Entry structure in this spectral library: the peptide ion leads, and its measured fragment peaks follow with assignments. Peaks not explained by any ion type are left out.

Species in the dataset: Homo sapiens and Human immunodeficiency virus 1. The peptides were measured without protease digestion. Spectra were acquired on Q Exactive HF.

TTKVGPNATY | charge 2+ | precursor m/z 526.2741
74.060 | 216 <a1+>
84.081 | 397 <imm(K-NH3)>
87.056 | 42 <imm(N)>
136.076 | 373 <imm(Y)>
175.108 | 129 <a2+>
182.081 | 1000 <y1+>
185.092 | 28 <b2-H2O+>
203.103 | 105 <b2+>
265.118 | 30 <y2-H2O+>
283.129 | 179 <y2+>
283.140 | 22 <int. PNA>
331.198 | 26 <b3+>
340.162 | 30 <int. GPNA>
376.208 | 22 <b8-H2O++>
412.256 | 36 <b4-H2O+>
430.266 | 65 <b4+>
487.287 | 32 <b5+>
565.262 | 26 <y5+>
604.272 | 20 <y6-H2O+>
681.356 | 29 <b7-NH3+>
698.383 | 71 <b7+>
751.409 | 25 <b8-H2O+>
769.421 | 75 <b8+>
831.436 | 20 <y8-H2O+>
849.445 | 50 <y8+>
Confidence in the match: very strong

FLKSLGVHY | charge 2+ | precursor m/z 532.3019
84.081 | 794 <imm(K-NH3)>
86.097 | 1000 <imm(L/I)>
110.072 | 753 <imm(H)>
120.081 | 698 <imm(F)>
136.076 | 300 <imm(Y)>
171.113 | 41 <int. LG>
173.129 | 153 <int. SL-CO>
182.081 | 116 <y1+>
201.123 | 41 <int. SL>
233.165 | 710 <a2+>
237.135 | 23 <int. VH>
240.134 | 53 <int. SLG-H2O>
242.186 | 66 <int. LK>
258.145 | 25 <int. SLG>
261.160 | 132 <b2+>
294.156 | 33 <int. GVH>
301.130 | 65 <y2-H2O+>
319.140 | 456 <y2+>
329.219 | 28 <int. LKS>
357.213 | 40 <int. SLGV>
389.254 | 17 <b3+>
393.220 | 19 <y7-H2O++>
407.240 | 17 <int. LGVH>
418.208 | 20 <y3+>
475.230 | 108 <y4+>
476.286 | 33 <b4+>
588.314 | 103 <y5+>
657.336 | 46 <y6-H2O+>
675.346 | 424 <y6+>
717.466 | 21 <a7+>
727.451 | 22 <b7-H2O+>
745.461 | 164 <b7+>
785.431 | 29 <y7-H2O+>
786.413 | 89 <y7-NH3+>
803.441 | 756 <y7+>
854.525 | 95 <a8+>
882.515 | 143 <b8+>
916.523 | 149 <y8+>
1063.593 | 433 <parent+>
Confidence in the match: very strong

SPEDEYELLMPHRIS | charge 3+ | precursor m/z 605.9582
136.076 | 78 <imm(Y)>
157.097 | 79 <a2+>
185.092 | 54 <b2+>
199.108 | 16 <int. PE-CO>
227.103 | 24 <int. PE>
235.119 | 14 <int. PH>
245.077 | 18 <int. ED>
265.118 | 14 <int. EY-CO>
293.113 | 33 <int. EY>
314.135 | 20 <b3+>
342.130 | 31 <int. PED>
375.235 | 31 <y3+>
391.220 | 33 <int. PHR>
406.197 | 18 <int. YEL>
408.140 | 11 <int. DEY>
429.162 | 22 <b4+>
471.172 | 28 <int. PEDE>
504.304 | 23 <int. PHRI>
512.294 | 106 <y4+>
537.182 | 18 <int. EDEY>
540.194 | 11 <b5-H2O+>
558.204 | 31 <b5+>
591.336 | 17 <y5-H2O+>
592.318 | 13 <y5-NH3+>
609.346 | 1000 <y5+>
634.235 | 18 <int. PEDEY>
703.257 | 14 <b6-H2O+>
721.267 | 27 <b6+>
740.387 | 266 <y6+>
763.277 | 45 <int. PEDEYE>
832.299 | 34 <b7-H2O+>
850.309 | 139 <b7+>
853.471 | 129 <y7+>
935.398 | 14 <a8+>
945.382 | 57 <b8-H2O+>
963.393 | 141 <b8+>
966.554 | 54 <y8+>
1058.467 | 22 <b9-H2O+>
1076.478 | 35 <b9+>
1095.598 | 21 <y9+>
1258.661 | 23 <y10+>
1502.728 | 25 <y12+>
1631.765 | 34 <y13+>
1728.825 | 60 <y14+>
Confidence in the match: very strong

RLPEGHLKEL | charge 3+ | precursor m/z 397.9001
84.044 | 45 <imm(E-H2O)>
84.081 | 199 <imm(K-NH3)>
86.096 | 957 <imm(L/I)>
110.071 | 552 <imm(H)>
132.102 | 234 <y1+>
184.126 | 32 <b3++>
240.134 | 40 <b4-NH3++>
242.196 | 48 <a2+>
243.133 | 108 <y2-H2O+>
253.165 | 27 <b2-NH3+>
270.192 | 235 <b2+>
308.171 | 24 <y8+++>
389.238 | 68 <y3+>
457.270 | 19 <b8-H2O++>
468.292 | 81 <a4+>
496.286 | 225 <b4+>
502.322 | 72 <y4+>
525.312 | 24 <a5+>
535.298 | 16 <b5-H2O+>
553.307 | 290 <b5+>
639.380 | 163 <y5+>
662.369 | 326 <a6+>
690.366 | 553 <b6+>
696.401 | 151 <y6+>
775.453 | 39 <a7+>
803.450 | 199 <b7+>
922.496 | 99 <y8+>
931.544 | 265 <b8+>
1032.591 | 105 <a9+>
1035.578 | 64 <y9+>
1042.576 | 301 <b9-H2O+>
1060.586 | 280 <b9+>
1191.680 | 1000 <parent+>
Confidence in the match: very strong

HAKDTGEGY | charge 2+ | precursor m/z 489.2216
84.044 | 23 <imm(E-H2O)>
84.081 | 103 <imm(K-NH3)>
102.055 | 53 <imm(E)>
110.071 | 592 <imm(H)>
136.075 | 323 <imm(Y)>
141.066 | 22 <int. TG-H2O>
159.076 | 62 <int. TG>
169.061 | 15 <int. GE-H2O>
181.108 | 102 <a2+>
182.081 | 599 <y1+>
187.071 | 99 <int. GE>
200.139 | 16 <int. AK>
209.103 | 301 <b2+>
217.082 | 15 <int. DT>
221.092 | 25 <y2-H2O+>
239.102 | 575 <y2+>
277.140 | 11 <b5++>
288.119 | 22 <int. TGE>
350.134 | 28 <y3-H2O+>
403.145 | 11 <int. DTGE>
407.155 | 23 <y4-H2O+>
434.214 | 48 <b4-H2O+>
452.225 | 44 <b4+>
508.202 | 10 <y5-H2O+>
526.214 | 11 <y5+>
535.262 | 52 <b5-H2O+>
553.272 | 32 <b5+>
582.299 | 41 <a6+>
592.283 | 107 <b6-H2O+>
610.294 | 122 <b6+>
711.342 | 245 <a7+>
721.325 | 253 <b7-H2O+>
739.335 | 499 <b7+>
751.325 | 22 <y7-H2O+>
768.364 | 71 <a8+>
769.335 | 93 <y7+>
778.346 | 340 <b8-H2O+>
796.356 | 464 <b8+>
822.360 | 31 <y8-H2O+>
840.372 | 131 <y8+>
977.430 | 1000 <parent+>
Confidence in the match: very strong